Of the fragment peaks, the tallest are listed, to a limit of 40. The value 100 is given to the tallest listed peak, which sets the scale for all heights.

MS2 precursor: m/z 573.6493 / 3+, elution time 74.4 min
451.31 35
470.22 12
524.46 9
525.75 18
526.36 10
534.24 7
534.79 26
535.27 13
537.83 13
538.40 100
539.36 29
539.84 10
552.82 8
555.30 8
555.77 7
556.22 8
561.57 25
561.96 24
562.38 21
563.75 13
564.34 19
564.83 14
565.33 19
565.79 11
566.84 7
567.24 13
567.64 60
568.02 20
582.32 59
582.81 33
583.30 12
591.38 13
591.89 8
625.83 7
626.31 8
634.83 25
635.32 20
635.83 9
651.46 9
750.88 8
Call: (+304.21)-GAYDAQGTLSK(+304.21) (prob. 90%)
Formula: C61[13C]14H123N19[15N]2O24 | Precursor mass error: -11.6 ppm | Order not fixed by the main ion series: G1-T8
Fragment matches: y1 451.31, b8++ 534.79, y2 538.40, y2 M+1 539.36, prec-H2O+++ 567.64, b9-H2O++ 582.32, b9++ 591.38, b10-H2O++ 625.83, b10++ or y9-H2O++ 634.83, y3 651.46

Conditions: Organism of origin: Mus musculus. The study asks whether bank vole prion protein (BVPrP), a near-universal prion acceptor, has a different protein interaction network than mouse PrP in brain. Brains of knock-in mice expressing BVPrP, wild-type mice and PrP knockout controls were crosslinked in vivo by formaldehyde perfusion, PrP complexes were immunoprecipitated, and interactomes were compared by iTRAQ-labelled mass spectrometry. Conditions of this sample: material: brain; treatment: in vivo formaldehyde crosslinking (transcardiac perfusion); extract: anti-PrP immunoprecipitation eluate (HuM-D18 Fab), tryptic peptides. For digestion, trypsin was used. Spectra were acquired by CID fragmentation; the instrument was Orbitrap Fusion. Low-resolution MS/MS; allow 0.5 m/z on fragment masses.